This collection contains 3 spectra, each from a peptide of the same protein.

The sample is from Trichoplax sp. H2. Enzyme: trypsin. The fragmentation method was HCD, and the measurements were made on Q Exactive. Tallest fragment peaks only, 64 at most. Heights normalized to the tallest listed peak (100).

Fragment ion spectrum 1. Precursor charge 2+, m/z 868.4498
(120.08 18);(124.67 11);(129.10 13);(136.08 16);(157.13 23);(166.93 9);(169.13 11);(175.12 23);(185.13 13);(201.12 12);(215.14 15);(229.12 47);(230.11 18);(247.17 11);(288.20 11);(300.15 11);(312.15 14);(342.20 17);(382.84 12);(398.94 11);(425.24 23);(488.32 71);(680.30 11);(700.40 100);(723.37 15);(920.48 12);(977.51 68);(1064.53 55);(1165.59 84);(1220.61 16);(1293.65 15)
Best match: LDLTQTSGGYPDLSIR
Probability: 99%
Fragment annotation: y1 +R = 175.12 | y2 +I = 288.20 | y4 +LS = 488.32 | y6 +PD = 700.40 | y8 +GY = 920.48 | y9 +G = 977.51 | y10 +S = 1064.53 | y11 +T = 1165.59 | y12 +Q = 1293.65 | b2 +LD = 229.12 | b3 +L = 342.20 | b4-H2O = 425.24 | a2 = 201.12 | int LT = 215.14 | int TQ = 230.11 | Imm-Y = 136.08

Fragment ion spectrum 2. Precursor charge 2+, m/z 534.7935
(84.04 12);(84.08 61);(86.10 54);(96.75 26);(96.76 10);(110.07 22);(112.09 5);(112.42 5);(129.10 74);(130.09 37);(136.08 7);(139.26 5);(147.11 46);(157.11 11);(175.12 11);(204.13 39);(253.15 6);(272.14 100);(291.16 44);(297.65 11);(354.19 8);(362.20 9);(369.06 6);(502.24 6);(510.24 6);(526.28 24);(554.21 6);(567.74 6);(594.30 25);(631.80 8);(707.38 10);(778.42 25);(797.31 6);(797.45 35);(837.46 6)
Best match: RDPPQLASGK
Probability: 99%
Fragment annotation: y1 +K = 147.11 | y2 +G = 204.13 | y3 +S = 291.16 | y4 +A = 362.20 | y8 = 797.45 | b2 +RD = 272.14 | b5 +PPQ = 594.30 | b5^2 = 297.65 | b6 +L = 707.38 | b6^2 = 354.19 | b7 +A = 778.42 | y1-H2O = 129.10 | y1-NH3 = 130.09 | prec-NH3^2 = 526.28 | Imm-Q-NH3 = 84.04 | Imm-K-NH3 = 84.08 | Imm-L/I = 86.10 | Imm-R-NH3 = 112.09

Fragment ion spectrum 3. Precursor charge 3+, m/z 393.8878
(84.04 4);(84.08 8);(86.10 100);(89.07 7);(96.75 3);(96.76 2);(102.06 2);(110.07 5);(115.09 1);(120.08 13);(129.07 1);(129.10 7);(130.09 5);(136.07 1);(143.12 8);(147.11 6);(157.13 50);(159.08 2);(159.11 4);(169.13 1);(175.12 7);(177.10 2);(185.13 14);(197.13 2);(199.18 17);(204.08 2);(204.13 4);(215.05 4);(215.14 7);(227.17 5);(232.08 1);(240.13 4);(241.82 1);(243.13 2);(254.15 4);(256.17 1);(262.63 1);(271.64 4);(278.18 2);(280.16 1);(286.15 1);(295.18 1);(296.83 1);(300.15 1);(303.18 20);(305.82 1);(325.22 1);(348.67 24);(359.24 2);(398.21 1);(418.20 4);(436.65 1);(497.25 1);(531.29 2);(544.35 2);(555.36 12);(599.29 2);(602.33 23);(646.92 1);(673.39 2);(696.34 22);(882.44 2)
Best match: ILASVPGHTER
Probability: 99%
Fragment annotation: y1 +R = 175.12 | y4^2 +HTE = 271.64 | y5 +G = 599.29 | y5^2 = 300.15 | y6 +P = 696.34 | y6^2 = 348.67 | y7^2 +V = 398.21 | y8 +S = 882.44 | b2 +IL = 227.17 | y2-H2O = 286.15 | y4-H2O^2 = 262.63 | a2 = 199.18 | int AS = 159.08 | int VP-CO = 169.13 | int VP = 197.13 | int VPG = 254.15 | Imm-E-H2O = 84.04 | Imm-L/I = 86.10 | Imm-E = 102.06 | Imm-H = 110.07
Probable co-eluting peptide: AIALDQR [z=2] - b2 = 185.13 | b3 = 256.17 | y2 = 303.18 | y3 = 418.20 | y4 = 531.29 | y5 = 602.33

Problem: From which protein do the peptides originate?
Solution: Echinoderm microtubule-associated protein-like 6 (TRIADDRAFT_51163, B3SCP1, Trichoplax adhaerens).